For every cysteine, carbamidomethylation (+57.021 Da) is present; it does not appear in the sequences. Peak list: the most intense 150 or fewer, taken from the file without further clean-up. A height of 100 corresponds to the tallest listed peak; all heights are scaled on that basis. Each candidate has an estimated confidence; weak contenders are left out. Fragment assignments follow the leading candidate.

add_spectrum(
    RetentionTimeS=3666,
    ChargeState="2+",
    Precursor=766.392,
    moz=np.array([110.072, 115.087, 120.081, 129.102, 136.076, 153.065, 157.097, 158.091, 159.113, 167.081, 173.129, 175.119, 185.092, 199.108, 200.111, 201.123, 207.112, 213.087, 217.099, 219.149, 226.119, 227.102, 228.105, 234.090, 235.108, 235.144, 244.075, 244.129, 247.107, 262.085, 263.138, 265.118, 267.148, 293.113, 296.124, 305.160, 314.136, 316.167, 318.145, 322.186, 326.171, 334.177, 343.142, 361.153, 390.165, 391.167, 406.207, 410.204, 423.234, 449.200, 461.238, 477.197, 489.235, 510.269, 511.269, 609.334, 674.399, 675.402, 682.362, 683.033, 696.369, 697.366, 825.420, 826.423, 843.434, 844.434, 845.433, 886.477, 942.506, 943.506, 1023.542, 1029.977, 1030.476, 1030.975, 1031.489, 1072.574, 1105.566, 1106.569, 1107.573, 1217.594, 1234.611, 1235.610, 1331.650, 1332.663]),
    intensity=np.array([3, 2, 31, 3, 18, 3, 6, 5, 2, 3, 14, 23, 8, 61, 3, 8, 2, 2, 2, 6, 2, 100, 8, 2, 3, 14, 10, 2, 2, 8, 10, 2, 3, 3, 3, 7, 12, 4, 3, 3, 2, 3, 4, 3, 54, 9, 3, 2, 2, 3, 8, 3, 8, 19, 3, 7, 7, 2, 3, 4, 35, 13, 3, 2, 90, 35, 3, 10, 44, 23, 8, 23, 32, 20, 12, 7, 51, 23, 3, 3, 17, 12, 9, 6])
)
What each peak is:
* 175.12 = y1 +R
* 322.19 = y2 +F
* 423.23 = y3 +T
* 510.27 = y4 +S
* 609.33 = y5 +V
* 696.37 = y6 +S
* 843.43 = y7 +F
* 942.51 = y8 +V
* 1105.57 = y9 +Y
* 1234.61 = y10 +E
* 1331.65 = y11 +P
* 201.12 = b2 +LS
* 158.09 = y1-NH3
* 305.16 = y2-NH3
* 406.21 = y3-NH3
* 825.42 = y7-H2O
* 1217.59 = y10-NH3
* 173.13 = a2
* 157.10 = int. SP-CO
* 167.08 = int. SP-H2O
* 185.09 = int. SP
* 199.11 = int. PE-CO
* 207.11 = int. FS-CO
* 217.10 = int. FS-H2O
* 227.10 = int. PE
* 235.11 = int. FS
* 235.14 = int. YV-CO
* 263.14 = int. YV
* 265.12 = int. EY-CO
* 293.11 = int. EY
* 296.12 = int. SPE-H2O
* 314.14 = int. SPE
* 316.17 = int. VFS-H2O
* 334.18 = int. VFS
* 390.17 = int. PEY
* 410.20 = int. YVF
* 477.20 = int. SPEY
* 489.24 = int. PEYV
* 120.08 = F immonium
* 136.08 = Y immonium
* 200.11 = int. PE-CO 13C
* 228.11 = int. PE 13C
* 391.17 = int. PEY 13C
* 511.27 = y4 13C
* 826.42 = y7-H2O 13C
* 844.43 = y7 13C
* 845.43 = y7 13C2
* 943.51 = y8 13C
* 1106.57 = y9 13C
* 1107.57 = y9 13C2
* 1235.61 = y10 13C
* 1332.66 = y11 13C
Suggested sequence: LSPEYVFSVSTFR [99%]
Calculated mass: 1530.7718 Da
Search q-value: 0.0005
Precursor neutral mass: 1530.769 Da
Peptide ends: one end was not made by the enzyme

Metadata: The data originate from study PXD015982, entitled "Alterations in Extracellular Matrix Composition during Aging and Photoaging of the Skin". Taxonomy: Homo sapiens. Experimental condition: material: skin, forearm (sun-exposed); extract: cellular fraction (NaCl/CHAPS). Protease used: trypsin. What were the spectra measured on? LTQ Orbitrap Velos.